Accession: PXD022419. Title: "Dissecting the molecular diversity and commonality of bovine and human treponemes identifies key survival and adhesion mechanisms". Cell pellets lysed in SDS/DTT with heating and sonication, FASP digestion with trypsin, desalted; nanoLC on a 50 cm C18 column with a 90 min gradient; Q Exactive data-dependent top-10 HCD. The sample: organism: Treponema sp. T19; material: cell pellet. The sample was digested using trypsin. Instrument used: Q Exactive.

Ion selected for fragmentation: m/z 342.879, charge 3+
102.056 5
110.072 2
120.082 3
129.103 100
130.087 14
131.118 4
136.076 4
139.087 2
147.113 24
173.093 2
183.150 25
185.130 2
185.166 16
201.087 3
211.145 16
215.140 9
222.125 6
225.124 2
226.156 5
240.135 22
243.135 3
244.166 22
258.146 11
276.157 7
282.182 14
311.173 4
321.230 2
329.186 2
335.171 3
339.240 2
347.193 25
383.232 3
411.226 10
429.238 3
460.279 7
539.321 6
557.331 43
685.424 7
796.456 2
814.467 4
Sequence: VIEKPIAEK, probability 0.99
Calculated monoisotopic mass: 1025.6121 Da | Matched intensity: 67% | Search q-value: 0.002 | Protein match: DUF2225 domain-containing protein (HMPREF9195_01828, A0AA87TED6) | Protein positions: 90-98 | Residues whose order the peaks leave open: V1-I2
Fragment ions:
immonium E 102.056
y1-H2O 129.103
y1-NH3 130.087
y1 147.113
a2 185.166
y2-H2O 258.146
y2 276.157
internal PIA 282.182
y3-H2O 329.186
internal KPI 339.240
y3 347.193
internal PIAE 411.226
y4 460.279
y5-H2O 539.321
y5 557.331
y6 685.424
y7-H2O 796.456
y7 814.467